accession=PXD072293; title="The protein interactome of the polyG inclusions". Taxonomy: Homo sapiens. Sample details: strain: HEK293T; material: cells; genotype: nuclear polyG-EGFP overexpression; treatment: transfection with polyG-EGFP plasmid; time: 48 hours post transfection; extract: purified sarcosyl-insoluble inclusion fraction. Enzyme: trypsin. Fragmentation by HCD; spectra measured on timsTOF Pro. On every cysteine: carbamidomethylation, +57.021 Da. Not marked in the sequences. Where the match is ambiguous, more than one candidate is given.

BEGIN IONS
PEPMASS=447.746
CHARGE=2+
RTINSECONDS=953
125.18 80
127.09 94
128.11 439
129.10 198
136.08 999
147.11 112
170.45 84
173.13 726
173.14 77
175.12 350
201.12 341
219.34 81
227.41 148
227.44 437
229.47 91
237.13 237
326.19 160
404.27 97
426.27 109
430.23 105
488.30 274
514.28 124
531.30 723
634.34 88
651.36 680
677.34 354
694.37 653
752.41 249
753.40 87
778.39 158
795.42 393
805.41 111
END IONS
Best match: VTYGQK[Carbamyl]R (good)
Mods: carbamylation on K6
Chemical formula: C38H63N13O12
Matched intensity: 54%
Bonds covered: 4 of 6
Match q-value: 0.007
Precursor neutral mass: 893.477 Da
Fragment assignments:
- Imm-Y, 136.08
- a(2), 173.13
- y(1), 175.12
- b(2), 201.12
- y(4)-NH3, 514.28
- y(4), 531.30
- y(5)-NH3, 677.34
- y(5), 694.37
- y(6)-NH3, 778.39
- y(6), 795.42